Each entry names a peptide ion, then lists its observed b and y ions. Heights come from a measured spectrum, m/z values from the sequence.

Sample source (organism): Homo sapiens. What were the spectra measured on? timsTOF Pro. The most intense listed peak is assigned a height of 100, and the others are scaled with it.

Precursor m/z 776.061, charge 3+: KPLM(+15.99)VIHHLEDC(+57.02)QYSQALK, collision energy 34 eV
486.776	78	b8++
543.318	56	b9++
546.325	73	y5
607.839	83	b10++
665.353	87	b11++
677.819	68	y11++
698.427	41	b6
709.388	32	y6
746.348	100	y12++
809.397	47	b13++
814.878	59	y13++
835.486	47	b7
837.446	45	y7
934.445	43	b15++
994.472	74	y16++
997.477	33	y8
998.474	97	b16++
1033.993	83	b17++
1090.535	42	b18++
1099.540	39	y18++
1112.504	47	y9
1241.547	41	y10

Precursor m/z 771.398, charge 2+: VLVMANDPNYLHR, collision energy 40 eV
213.160	52	b2
312.178	100	y2
312.228	70	b3
425.262	51	y3
443.269	38	b4
588.325	40	y4
628.349	58	b6
702.368	25	y5
799.421	79	y6
914.448	23	y7
1028.491	66	y8
1099.528	45	y9
1117.535	36	b10
1230.568	34	y10
1329.637	24	y11

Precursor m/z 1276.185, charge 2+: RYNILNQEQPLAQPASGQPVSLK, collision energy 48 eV
543.350	55	y5
547.299	100	b4
728.430	70	y7
815.462	9	y8
983.552	66	y10

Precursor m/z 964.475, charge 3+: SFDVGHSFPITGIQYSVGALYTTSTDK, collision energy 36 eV
551.267	85	y5
623.299	75	b12++
743.870	91	b14++
815.378	66	y7
825.402	91	b15++
918.452	42	b17++
928.462	75	y8
946.963	57	b18++
982.481	70	b19++
999.499	71	y9
1056.521	39	y10
1087.521	100	b10
1155.589	75	y11
1222.111	23	y23++

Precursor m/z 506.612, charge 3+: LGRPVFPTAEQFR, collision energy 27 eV
322.187	56	y2
384.232	100	b7++
424.717	41	y7++
523.335	42	b5
579.289	44	y4
650.326	46	y5
670.404	42	b6
751.373	31	y6
848.426	16	y7
868.504	37	b8

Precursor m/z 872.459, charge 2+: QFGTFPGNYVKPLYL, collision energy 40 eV
295.165	80	y2
333.156	55	b3
434.203	70	b4
581.272	44	b5
633.397	81	y5
732.465	47	y6
849.389	100	b8
1009.572	62	y8
1066.593	57	y9
1111.521	64	b10
1163.646	78	y10
1239.616	35	b11
1310.714	22	y11

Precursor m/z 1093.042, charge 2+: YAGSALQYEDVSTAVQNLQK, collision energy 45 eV
292.129	44	b3
379.161	33	b4
388.255	81	y3
450.198	39	b5
502.298	97	y4
563.282	40	b6
630.357	89	y5
691.341	56	b7
729.425	100	y6
800.462	43	y7
854.404	48	b8
901.510	30	y8
983.447	32	b9
988.542	90	y9
1087.611	43	y10
1098.474	29	b10
1197.542	52	b11
1202.638	63	y11
1284.574	13	b12
1331.680	35	y12
1494.743	56	y13
1555.728	19	b15

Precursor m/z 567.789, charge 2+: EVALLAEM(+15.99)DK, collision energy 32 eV
300.155	17	b3
413.239	24	b4
526.324	15	b5
538.218	23	y4
609.255	55	y5
722.339	100	y6
835.423	19	y7

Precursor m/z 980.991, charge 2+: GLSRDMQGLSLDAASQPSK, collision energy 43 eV
331.198	95	y3
459.256	59	y4
546.288	49	y5
617.325	82	y6
660.313	88	b6
688.362	100	y7
803.389	57	y8
916.473	80	y9
1003.505	71	y10
1116.589	26	y11
1173.611	70	y12
1301.670	26	y13
1415.695	32	b14

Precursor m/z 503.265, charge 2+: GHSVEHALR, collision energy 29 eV
359.240	64	y3
496.299	67	y4
625.342	78	y5
724.410	91	y6
811.442	100	y7

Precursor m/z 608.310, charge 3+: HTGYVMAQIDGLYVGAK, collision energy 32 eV
374.240	55	y4
459.199	88	b4
537.303	77	y5
558.267	81	b5
567.811	47	y11++
650.387	36	y6
689.308	100	b6
707.409	51	y7
760.345	61	b7
822.436	95	y8
888.403	39	b8
935.520	34	y9
1063.578	42	y10
1286.620	8	b12

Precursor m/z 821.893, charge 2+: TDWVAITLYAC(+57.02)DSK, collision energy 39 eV
403.161	57	b3
502.230	100	b4
573.267	53	b5
580.240	60	y5
743.303	54	y6
856.387	63	y7
957.435	46	y8
1063.546	40	b9
1070.519	18	y9
1141.556	21	y10

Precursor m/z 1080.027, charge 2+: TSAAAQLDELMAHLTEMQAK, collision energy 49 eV
477.249	100	y4
643.341	78	b7
758.368	78	b8
820.423	40	y7
957.482	48	y8
1159.560	51	y10

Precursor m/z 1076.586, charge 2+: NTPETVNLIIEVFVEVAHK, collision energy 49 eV
355.209	100	y3
583.320	50	y5
642.309	77	b6
829.457	59	y7
869.436	48	b8
928.525	60	y8
982.520	18	b9
1057.568	60	y9
1170.652	7	y10
1323.715	6	b12